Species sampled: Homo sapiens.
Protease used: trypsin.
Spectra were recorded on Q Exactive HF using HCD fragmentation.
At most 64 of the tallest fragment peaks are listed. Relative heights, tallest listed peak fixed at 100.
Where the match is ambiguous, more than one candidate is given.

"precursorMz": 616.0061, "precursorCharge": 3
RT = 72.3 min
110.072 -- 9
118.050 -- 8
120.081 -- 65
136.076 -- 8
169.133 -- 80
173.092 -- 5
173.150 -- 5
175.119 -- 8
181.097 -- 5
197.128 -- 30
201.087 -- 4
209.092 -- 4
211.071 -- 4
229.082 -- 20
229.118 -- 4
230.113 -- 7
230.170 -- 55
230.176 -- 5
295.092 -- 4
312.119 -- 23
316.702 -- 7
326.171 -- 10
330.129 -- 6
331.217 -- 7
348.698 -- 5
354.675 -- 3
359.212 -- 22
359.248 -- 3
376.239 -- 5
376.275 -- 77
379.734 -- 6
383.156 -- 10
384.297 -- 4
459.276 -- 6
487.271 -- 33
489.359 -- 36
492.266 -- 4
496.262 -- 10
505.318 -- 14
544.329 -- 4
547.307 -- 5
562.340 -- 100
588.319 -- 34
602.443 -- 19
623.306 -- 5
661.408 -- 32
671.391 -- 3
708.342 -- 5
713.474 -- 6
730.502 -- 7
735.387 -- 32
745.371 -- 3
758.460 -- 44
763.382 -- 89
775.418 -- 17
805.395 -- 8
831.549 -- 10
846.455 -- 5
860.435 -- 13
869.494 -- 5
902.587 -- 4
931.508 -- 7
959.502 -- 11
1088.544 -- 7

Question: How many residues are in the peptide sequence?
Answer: The peptide has 12 residues.

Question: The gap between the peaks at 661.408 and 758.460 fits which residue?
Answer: Measured gap 97.052 versus residue mass 97.053: a match to proline (P).

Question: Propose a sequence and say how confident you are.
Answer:
1. (+229.16)-EQEFPVEPVGEK(+229.16)	secure, 99%

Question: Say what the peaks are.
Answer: 120.081: immonium F, 169.133: int(PV-CO), 197.128: int(PV), 229.118: int(VE), 230.170: intact tag, 326.171: int(PVE), 331.217: a(1), 359.212: b(1), 359.248: y(1)-NH3, 376.275: y(1), 379.734: y(5)^2, 459.276: a(2), 487.271: b(2), 505.318: y(2), 544.329: y(3)-H2O, 562.340: y(3), 588.319: a(3), 661.408: y(4), 735.387: a(4), 745.371: b(4)-H2O, 758.460: y(5), 763.382: b(4), 860.435: b(5), 869.494: y(6)-H2O, 931.508: a(6), 959.502: b(6), 1088.544: b(7)

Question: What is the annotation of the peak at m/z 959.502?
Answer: m/z 959.502: b(6), the first 6 residues (EQEFPV), charge 1+.

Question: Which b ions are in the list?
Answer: b1, b2, b4, b5, b6 and b7.

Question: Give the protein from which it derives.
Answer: Rho-associated protein kinase 2 (ROCK2, O75116), residues 1241 to 1252.